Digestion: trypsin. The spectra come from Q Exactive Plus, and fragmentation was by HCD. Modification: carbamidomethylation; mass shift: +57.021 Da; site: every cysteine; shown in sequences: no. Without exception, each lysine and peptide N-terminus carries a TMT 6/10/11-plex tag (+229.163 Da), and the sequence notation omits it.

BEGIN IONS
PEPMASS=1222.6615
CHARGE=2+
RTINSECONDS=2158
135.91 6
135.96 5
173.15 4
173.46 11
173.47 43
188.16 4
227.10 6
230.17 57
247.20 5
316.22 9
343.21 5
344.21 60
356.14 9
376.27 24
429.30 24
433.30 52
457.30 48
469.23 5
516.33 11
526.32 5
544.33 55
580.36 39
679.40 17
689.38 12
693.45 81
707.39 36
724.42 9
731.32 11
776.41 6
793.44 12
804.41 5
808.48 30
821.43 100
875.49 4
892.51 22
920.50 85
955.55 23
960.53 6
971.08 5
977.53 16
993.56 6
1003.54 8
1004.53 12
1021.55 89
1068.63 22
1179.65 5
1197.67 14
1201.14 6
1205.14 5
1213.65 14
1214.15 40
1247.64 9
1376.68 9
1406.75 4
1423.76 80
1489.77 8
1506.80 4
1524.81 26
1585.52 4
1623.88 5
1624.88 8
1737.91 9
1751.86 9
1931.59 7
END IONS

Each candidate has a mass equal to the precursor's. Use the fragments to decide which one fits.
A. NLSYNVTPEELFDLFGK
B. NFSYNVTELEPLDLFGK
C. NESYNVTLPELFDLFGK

A fits best. b and y ions matched in the spectrum: 23 for A, 8 for B and 13 for C.

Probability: 0.99
Assigned peaks: int PE (227.10), tag ion (230.17), a1 (316.22), b1 (344.21), int PEE (356.14), y1 (376.27), a2 (429.30), y2 (433.30), b2 (457.30), int PEEL (469.23), a3 (516.33), b3-H2O (526.32), b3 (544.33), y3 (580.36), a4 (679.40), b4-H2O (689.38), y4 (693.45), b4 (707.39), int PEELFD (731.32), a5 (793.44), b5-NH3 (804.41), y5 (808.48), b5 (821.43), a6 (892.51), b6 (920.50), y6 (955.55), a7 (993.56), b7-H2O (1003.54), b7-NH3 (1004.53), b7 (1021.55), y7 (1068.63), y8-H2O (1179.65), y8 (1197.67), prec-H2O++ (1213.65), prec-NH3++ (1214.15), b9 (1247.64), b10 (1376.68), y10 (1423.76), b11 (1489.77), y11-H2O (1506.80), y11 (1524.81), y12 (1623.88), y12 13C (1624.88), y13 (1737.91), b13 (1751.86)